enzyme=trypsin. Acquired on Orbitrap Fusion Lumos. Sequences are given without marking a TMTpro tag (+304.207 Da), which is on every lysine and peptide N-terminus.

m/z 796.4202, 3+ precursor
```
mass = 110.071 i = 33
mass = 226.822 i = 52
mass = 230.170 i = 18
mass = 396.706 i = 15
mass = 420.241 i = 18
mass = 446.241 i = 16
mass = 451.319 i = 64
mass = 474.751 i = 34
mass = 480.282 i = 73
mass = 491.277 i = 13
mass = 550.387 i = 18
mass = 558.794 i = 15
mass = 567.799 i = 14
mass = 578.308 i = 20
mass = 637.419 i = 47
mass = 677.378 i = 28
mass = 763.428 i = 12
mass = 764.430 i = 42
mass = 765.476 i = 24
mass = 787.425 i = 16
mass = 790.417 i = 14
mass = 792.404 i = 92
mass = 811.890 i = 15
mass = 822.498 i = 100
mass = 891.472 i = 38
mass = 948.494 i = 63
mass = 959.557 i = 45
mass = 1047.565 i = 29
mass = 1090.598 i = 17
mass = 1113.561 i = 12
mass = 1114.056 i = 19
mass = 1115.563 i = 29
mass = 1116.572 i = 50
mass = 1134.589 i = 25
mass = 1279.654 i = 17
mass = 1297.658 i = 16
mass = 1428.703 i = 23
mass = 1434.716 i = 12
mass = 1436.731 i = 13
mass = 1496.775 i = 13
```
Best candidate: DASVDVGVSYMHGQSVK [99%]
Modified residues: only the fixed ones | Formula: C91[13C]14H169N23[15N]4O33S | Intensity explained: 70% | Cleavages seen: 16 of 16 | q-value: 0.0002 | Neutral mass: 2386.239 Da | Order not shown by the fragments: none
Identified fragments:
451.319  y(1)
550.387  y(2)
637.419  y(3)
765.476  y(4)
822.498  y(5)
959.557  y(6)
480.282  y(6)++
1090.598  y(7)
1496.775  y(11)
420.241  b(1)
491.277  b(2)
578.308  b(3)
677.378  b(4)
792.404  b(5)
891.472  b(6)
948.494  b(7)
1047.565  b(8)
1134.589  b(9)
1297.658  b(10)
1428.703  b(11)
811.890  b(13)++
1279.654  b(10)-H2O
790.417  p-H2O+++
110.071  H immonium